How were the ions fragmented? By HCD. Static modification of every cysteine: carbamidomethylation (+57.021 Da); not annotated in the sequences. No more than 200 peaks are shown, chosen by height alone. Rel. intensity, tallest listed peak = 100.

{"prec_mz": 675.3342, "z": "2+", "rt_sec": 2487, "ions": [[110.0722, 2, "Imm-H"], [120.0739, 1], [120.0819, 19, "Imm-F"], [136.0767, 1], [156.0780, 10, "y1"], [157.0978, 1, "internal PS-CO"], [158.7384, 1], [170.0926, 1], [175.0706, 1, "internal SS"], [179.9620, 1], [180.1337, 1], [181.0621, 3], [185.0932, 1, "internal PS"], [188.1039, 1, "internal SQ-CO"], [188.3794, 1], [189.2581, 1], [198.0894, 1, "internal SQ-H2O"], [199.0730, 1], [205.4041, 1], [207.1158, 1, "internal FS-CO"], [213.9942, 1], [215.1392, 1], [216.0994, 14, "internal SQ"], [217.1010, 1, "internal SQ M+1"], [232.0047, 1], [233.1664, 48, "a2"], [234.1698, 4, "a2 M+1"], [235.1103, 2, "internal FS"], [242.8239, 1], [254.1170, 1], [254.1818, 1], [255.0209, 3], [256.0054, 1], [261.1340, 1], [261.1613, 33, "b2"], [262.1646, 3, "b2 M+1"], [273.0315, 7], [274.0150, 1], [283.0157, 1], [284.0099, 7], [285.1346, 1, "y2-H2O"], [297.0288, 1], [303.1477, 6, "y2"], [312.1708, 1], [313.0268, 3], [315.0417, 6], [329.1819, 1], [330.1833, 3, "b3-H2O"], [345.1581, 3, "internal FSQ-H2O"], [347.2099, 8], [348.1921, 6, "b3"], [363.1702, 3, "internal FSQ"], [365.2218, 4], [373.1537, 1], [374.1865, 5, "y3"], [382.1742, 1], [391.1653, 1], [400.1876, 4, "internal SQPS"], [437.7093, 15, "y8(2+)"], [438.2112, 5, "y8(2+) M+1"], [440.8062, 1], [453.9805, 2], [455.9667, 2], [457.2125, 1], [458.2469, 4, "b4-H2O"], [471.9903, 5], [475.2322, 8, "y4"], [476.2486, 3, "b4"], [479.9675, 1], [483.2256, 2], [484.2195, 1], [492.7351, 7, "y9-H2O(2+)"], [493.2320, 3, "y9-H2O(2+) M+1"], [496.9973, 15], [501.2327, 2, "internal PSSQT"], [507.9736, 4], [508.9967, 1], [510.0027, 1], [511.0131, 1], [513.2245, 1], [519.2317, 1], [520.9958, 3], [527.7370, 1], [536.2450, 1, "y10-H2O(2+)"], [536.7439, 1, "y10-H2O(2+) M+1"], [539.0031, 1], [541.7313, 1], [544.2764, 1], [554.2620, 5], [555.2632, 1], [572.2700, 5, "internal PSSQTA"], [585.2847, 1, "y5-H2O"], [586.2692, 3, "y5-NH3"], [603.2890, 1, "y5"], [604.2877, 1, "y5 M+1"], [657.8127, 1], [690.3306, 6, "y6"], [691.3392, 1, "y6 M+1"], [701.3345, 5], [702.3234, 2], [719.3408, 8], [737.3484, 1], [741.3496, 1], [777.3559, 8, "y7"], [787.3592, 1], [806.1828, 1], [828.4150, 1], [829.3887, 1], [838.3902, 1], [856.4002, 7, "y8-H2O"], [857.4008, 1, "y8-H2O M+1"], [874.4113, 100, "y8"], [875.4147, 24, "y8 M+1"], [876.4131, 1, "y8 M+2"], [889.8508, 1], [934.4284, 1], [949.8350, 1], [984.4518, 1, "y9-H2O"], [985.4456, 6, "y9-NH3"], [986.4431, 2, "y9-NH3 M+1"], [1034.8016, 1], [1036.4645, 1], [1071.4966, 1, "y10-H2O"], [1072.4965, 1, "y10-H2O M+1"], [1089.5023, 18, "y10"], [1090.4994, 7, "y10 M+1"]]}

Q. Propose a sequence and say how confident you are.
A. LFSQPSSQTAFH
Estimated confidence: firm

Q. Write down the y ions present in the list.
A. y1, y2, y3, y4, y5, y6, y7, y8 and y10.